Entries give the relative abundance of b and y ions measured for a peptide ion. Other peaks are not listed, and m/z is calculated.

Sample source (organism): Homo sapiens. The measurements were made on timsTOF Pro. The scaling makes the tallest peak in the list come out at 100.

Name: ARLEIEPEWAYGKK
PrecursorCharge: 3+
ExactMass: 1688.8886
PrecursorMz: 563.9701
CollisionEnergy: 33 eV
peak_mz: [489.756, 566.330, 583.356, 470.272, 469.751, 752.409, 495.293, 712.399, 938.494]
i: [100, 99, 98, 86, 66, 66, 57, 56, 55]
assignment: ["y8^2", "y5", "b5", "b4", "b8^2", "y6", "y4", "b6", "b8"]

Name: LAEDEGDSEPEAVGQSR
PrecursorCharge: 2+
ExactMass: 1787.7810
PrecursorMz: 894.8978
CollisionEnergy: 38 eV
peak_mz: [843.432, 429.198, 546.299, 447.231, 972.474, 558.241, 1231.555, 1059.506, 1399.586, 1174.533, 817.321, 730.289, 946.364, 615.262]
i: [100, 87, 82, 77, 63, 60, 44, 44, 39, 38, 35, 34, 17, 15]
assignment: ["y8", "b4", "y5", "y4", "y9", "b5", "y12", "y10", "b14", "y11", "b8", "b7", "b9", "b6"]

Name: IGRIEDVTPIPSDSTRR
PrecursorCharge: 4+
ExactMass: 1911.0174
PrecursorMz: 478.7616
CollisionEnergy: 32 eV
peak_mz: [684.367, 409.709, 519.300, 331.220, 514.778, 317.667, 327.214, 432.268, 361.183, 260.154, 569.341, 783.436, 672.349, 818.411, 721.359, 931.496, 634.327, 884.484]
i: [100, 33, 29, 28, 27, 27, 24, 20, 20, 20, 19, 19, 17, 14, 14, 12, 9, 6]
assignment: ["b6", "y7^2", "y4", "y2", "y9^2", "y5^2", "b3", "y3", "y6^2", "y4^2", "b5", "b7", "y12^2", "y7", "y6", "y8", "y5", "b8"]

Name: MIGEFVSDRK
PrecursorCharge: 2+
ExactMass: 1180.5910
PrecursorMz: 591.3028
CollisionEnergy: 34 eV
peak_mz: [937.474, 604.341, 751.410, 505.273, 880.452]
i: [100, 78, 66, 64, 28]
assignment: ["y8", "y5", "y6", "y4", "y7"]

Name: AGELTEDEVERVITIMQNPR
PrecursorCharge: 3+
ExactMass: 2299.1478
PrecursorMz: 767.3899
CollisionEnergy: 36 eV
peak_mz: [914.965, 965.489, 758.398, 615.286, 1086.552, 614.353, 728.409, 514.273, 792.930, 645.314, 1071.598, 371.193, 1115.063, 972.530, 601.283, 1022.031, 258.108, 472.240, 845.352, 859.445, 1328.633, 850.443]
i: [100, 73, 56, 51, 50, 49, 48, 45, 45, 43, 37, 36, 30, 29, 27, 24, 23, 23, 20, 14, 11, 9]
assignment: ["y15^2", "y16^2", "y6", "b11^2", "y18^2", "y10^2", "y12^2", "y4", "y13^2", "y5", "y9", "b4", "y19^2", "y8", "b6", "y17^2", "b3", "b5", "b8", "y7", "b12", "y14^2"]

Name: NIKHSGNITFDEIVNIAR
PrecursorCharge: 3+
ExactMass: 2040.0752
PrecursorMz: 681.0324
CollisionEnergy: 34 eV
peak_mz: [572.352, 556.796, 356.229, 678.831, 483.262, 1076.573, 929.505, 473.283, 864.469, 637.342, 685.436, 1112.585, 751.385, 814.478, 1177.621, 843.434]
i: [100, 66, 55, 54, 53, 47, 45, 41, 35, 31, 31, 31, 27, 27, 25, 24]
assignment: ["y5", "b10^2", "b3", "b12^2", "b9^2", "y9", "y8", "y4", "b8", "b6", "y6", "b10", "b7", "y7", "y10", "y15^2"]

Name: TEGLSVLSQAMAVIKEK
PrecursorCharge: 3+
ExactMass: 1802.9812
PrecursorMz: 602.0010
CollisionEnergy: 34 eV
peak_mz: [787.453, 488.235, 445.262, 818.480, 687.440, 288.119, 702.400, 1403.793, 609.350, 1104.608, 616.403, 276.155, 915.478, 587.304, 829.445, 758.942, 404.250, 231.098, 889.518, 517.334, 1217.692, 986.515, 700.388]
i: [100, 99, 90, 89, 84, 74, 72, 70, 69, 64, 62, 55, 54, 53, 51, 46, 44, 42, 42, 39, 33, 22, 6]
assignment: ["y15^2", "b5", "y8^2", "y7", "y6", "b3", "y13^2", "y13", "y11^2", "y10", "y5", "y2", "b9", "b6", "b16^2", "y14^2", "y3", "b2", "y8", "y4", "y11", "b10", "b7"]

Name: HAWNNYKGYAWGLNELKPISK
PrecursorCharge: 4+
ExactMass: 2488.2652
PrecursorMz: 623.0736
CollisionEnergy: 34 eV
peak_mz: [642.869, 572.377, 623.268, 509.226, 928.546, 786.332, 444.282, 685.461, 814.503]
i: [100, 92, 77, 72, 60, 54, 44, 44, 42]
assignment: ["y11^2", "y5", "b5", "b4", "y8", "b6", "y4", "y6", "y7"]

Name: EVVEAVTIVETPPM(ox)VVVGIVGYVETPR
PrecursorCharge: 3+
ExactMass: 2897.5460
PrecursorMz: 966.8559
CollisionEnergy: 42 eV
peak_mz: [1029.551, 457.229, 821.415, 728.383, 980.016, 627.335, 601.330, 841.467, 1189.658, 920.484, 1090.589, 864.971, 940.535, 1288.726, 528.266]
i: [100, 91, 76, 73, 68, 67, 65, 63, 56, 53, 48, 43, 41, 35, 13]
assignment: ["y19^2", "b4", "y7", "b7", "y18^2", "b6", "y5", "b8", "y11", "y8", "y10", "y16^2", "b9", "y12", "b5"]

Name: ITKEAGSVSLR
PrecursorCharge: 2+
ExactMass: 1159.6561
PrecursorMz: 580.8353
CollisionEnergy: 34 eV
peak_mz: [818.437, 618.357, 472.277, 946.532, 689.394, 474.303, 543.314, 786.436, 1047.579, 873.468, 561.336]
i: [100, 82, 80, 77, 55, 44, 41, 39, 36, 29, 23]
assignment: ["y8", "y6", "b4", "y9", "y7", "y4", "b5", "b8", "y10", "b9", "y5"]

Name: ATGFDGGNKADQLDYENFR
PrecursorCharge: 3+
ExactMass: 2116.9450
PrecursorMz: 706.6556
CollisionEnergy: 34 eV
peak_mz: [720.295, 581.760, 728.336, 1270.570, 565.273, 944.927, 871.392, 973.437, 1199.533, 956.447, 813.879, 919.427, 1084.506, 843.363]
i: [100, 91, 88, 71, 60, 48, 45, 44, 42, 34, 32, 21, 17, 7]
assignment: ["b8", "b12^2", "y5", "y10", "y4", "y16^2", "y15^2", "y17^2", "y9", "y7", "y14^2", "b10", "y8", "y6"]

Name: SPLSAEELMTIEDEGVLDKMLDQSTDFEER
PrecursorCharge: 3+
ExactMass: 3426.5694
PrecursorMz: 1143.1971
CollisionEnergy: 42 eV
peak_mz: [385.208, 714.330, 1006.467, 1422.152, 298.176, 1486.673, 1370.589]
i: [100, 99, 96, 67, 51, 51, 37]
assignment: ["b4", "b7", "y17^2", "y24^2", "b3", "y25^2", "y11"]

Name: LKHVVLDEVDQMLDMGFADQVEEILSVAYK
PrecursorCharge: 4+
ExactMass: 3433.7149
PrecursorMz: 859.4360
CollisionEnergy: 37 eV
peak_mz: [1051.567, 1143.051, 985.989, 480.282, 567.314, 912.455, 1079.021, 1144.053, 922.524, 818.424, 793.482, 577.382, 680.398, 1464.758, 1033.604, 1257.106, 1407.730, 1668.848]
i: [100, 76, 67, 53, 53, 51, 51, 49, 44, 39, 38, 36, 32, 32, 30, 20, 16, 6]
assignment: ["y9", "b20^2", "b17^2", "y4", "y5", "b16^2", "b19^2", "y20^2", "y8", "b14^2", "y7", "b5", "y6", "y13", "b9", "b22^2", "b12", "y15"]

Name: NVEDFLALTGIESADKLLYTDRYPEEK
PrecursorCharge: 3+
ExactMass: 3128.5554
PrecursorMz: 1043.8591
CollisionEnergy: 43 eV
peak_mz: [1064.034, 1114.558, 978.981, 1394.208, 1314.663, 1171.100, 605.257, 821.415, 1003.509, 1263.160, 902.462, 718.341, 1037.490]
i: [100, 63, 62, 45, 44, 40, 38, 38, 34, 31, 27, 20, 19]
assignment: ["y18^2", "y19^2", "y16^2", "y24^2", "b23^2", "y20^2", "b5", "y6", "b9", "y22^2", "b8", "b6", "y8"]